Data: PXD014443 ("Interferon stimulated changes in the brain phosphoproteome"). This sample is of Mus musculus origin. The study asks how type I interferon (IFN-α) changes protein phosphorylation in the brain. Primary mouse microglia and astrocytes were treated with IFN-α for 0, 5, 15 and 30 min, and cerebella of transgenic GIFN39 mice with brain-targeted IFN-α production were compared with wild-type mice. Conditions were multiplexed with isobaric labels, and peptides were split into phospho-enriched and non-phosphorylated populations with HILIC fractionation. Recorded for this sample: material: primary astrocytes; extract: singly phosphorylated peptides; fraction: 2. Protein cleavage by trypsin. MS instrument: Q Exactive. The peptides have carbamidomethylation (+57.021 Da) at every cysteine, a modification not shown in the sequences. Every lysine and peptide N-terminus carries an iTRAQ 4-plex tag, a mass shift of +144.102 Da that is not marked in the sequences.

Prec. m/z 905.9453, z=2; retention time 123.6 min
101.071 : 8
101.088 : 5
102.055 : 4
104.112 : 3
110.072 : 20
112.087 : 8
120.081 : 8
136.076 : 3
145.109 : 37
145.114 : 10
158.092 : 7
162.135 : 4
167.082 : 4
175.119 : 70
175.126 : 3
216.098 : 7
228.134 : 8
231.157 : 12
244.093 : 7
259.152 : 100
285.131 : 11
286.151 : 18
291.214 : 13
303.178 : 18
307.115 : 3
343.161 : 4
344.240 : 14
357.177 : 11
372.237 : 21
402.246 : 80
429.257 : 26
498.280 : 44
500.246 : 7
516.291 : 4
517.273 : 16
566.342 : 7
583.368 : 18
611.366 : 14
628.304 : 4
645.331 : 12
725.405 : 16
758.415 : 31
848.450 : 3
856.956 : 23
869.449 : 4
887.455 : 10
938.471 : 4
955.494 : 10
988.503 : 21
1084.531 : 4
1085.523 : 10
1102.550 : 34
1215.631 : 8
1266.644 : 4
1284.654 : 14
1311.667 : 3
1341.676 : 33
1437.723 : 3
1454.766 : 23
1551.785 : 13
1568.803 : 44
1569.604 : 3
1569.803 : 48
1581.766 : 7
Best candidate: NLGS[Phospho]INTELQDVQR
Posterior probability: 99%
PTMs: phosphorylation on S4
Molecular formula: C69[13C]3H124N22[15N]O29P
Precursor mass error: +0.9 ppm
Intensity explained: 76%
Protein match: Vesicle-trafficking protein SEC22b (Sec22b, O08547)
Location: 134-147
Protein's organism: Mus musculus
Stretches of unproven order: none
Explained peaks:
imm(Q)	101.071
imm(E)	102.055
imm(R-NH3)	112.087
intact tag	145.109
y1-NH3	158.092
y1	175.119
int. NT	216.098
int. IN	228.134
a1	231.157
int. QD	244.093
b1	259.152
y2-NH3	286.151
y2	303.178
int. QDV	343.161
a2	344.240
int. LQD	357.177
b2	372.237
y3	402.246
b3	429.257
b4-H3PO4	498.280
y4-NH3	500.246
y4	517.273
b5-H3PO4	611.366
y5-NH3	628.304
y5	645.331
b6-H3PO4	725.405
y6	758.415
prec-H3PO4++	856.956
y7-H2O	869.449
y7	887.455
b8-H3PO4	955.494
y8	988.503
y9-H2O	1084.531
y9-NH3	1085.523
y9	1102.550
y10	1215.631
y11-H3PO4	1284.654
b11-H3PO4	1311.667
y12-H3PO4	1341.676
y13-H3PO4	1454.766